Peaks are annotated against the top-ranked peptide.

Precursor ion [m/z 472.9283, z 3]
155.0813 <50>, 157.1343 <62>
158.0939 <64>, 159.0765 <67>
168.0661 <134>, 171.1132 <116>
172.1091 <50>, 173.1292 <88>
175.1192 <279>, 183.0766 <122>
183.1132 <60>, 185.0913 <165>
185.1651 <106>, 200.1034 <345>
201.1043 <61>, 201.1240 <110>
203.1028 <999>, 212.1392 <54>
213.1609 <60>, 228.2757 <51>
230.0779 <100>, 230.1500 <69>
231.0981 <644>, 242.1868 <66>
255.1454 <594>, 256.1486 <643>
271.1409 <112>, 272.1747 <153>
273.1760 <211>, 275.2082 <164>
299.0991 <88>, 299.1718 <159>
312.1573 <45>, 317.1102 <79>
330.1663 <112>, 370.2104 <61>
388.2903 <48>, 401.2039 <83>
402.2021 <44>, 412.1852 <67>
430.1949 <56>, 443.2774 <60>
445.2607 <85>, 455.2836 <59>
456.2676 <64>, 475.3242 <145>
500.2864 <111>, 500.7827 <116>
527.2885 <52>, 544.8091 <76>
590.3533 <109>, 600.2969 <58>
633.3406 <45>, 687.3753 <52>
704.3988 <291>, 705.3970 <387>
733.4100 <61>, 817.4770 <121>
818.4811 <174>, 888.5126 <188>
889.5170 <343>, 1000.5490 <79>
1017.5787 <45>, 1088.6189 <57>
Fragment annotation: y2 +KK 275.2082 | y3 +L 388.2903 | y4 +S 475.3242 | y5 +D 590.3533 | y6 +N 704.3988 | y7 +I 817.4770 | y8 +A 888.5126 | b2 +TE 231.0981 | b3 +V 330.1663 | b4 +A 401.2039 | b6 +QA 600.2969 | y6-NH3 687.3753 | b3-H2O 312.1573 | a2 203.1028 | internal AQA 271.1409 | internal NDS-H2O 299.0991 | internal VAQ 299.1718 | internal NDS 317.1102 | internal VAQA 370.2104 | internal INDS 430.1949
What it could be:
1) TEVAQAINDSLKK - 0.99
Mods: none
Calculated mass: 1415.7620 Da
Error: +0.7 ppm
Share of listed intensity explained: 38%
Backbone bonds with an ion: 10 of 12
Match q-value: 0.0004
Neutral mass: 1415.763 Da

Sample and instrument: Origin (species): Bombyx mori. Proteins were cut into peptides with trypsin. The instrument was Orbitrap Exploris 480, and the fragmentation method was HCD.